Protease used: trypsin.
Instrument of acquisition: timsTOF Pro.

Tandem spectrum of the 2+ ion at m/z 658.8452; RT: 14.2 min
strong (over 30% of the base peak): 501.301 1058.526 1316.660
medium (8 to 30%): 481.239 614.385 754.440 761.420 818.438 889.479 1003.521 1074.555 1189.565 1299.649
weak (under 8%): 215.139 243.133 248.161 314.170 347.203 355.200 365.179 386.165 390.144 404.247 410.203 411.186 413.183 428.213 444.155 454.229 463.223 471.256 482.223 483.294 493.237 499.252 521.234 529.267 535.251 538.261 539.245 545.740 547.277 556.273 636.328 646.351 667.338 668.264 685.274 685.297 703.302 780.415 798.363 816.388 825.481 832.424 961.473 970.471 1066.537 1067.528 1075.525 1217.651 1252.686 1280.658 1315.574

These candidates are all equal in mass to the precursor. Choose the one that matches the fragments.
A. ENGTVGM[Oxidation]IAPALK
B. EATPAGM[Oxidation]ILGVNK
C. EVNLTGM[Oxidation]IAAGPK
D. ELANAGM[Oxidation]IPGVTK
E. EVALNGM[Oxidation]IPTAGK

Select D (ELANAGM[Oxidation]IPGVTK).

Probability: 0.99
Marked peaks: {"y5": 501.301, "y8": 818.438, "y10": 1003.521, "y11": 1074.555, "y9": 889.479, "y6": 614.385, "b5-H2O": 481.239, "y7": 761.420, "y8-CH4SO": 754.440, "a2": 215.139, "b4": 428.213, "b8": 816.388, "y11-NH3^2+": 529.267, "b5": 499.252, "y2": 248.161, "b7": 703.302, "b2": 243.133, "internal-NAGM[Oxidation]": 390.144, "b6-H2O": 538.261, "b4-H2O": 410.203, "b3": 314.170, "y5-H2O": 483.294, "b4-NH3": 411.186, "b6-NH3": 539.245, "b5-NH3": 482.223, "b7-H2O": 685.297, "a5": 471.256, "y9-CH4SO": 825.481, "y4": 404.247, "b6": 556.273, "b10": 970.471}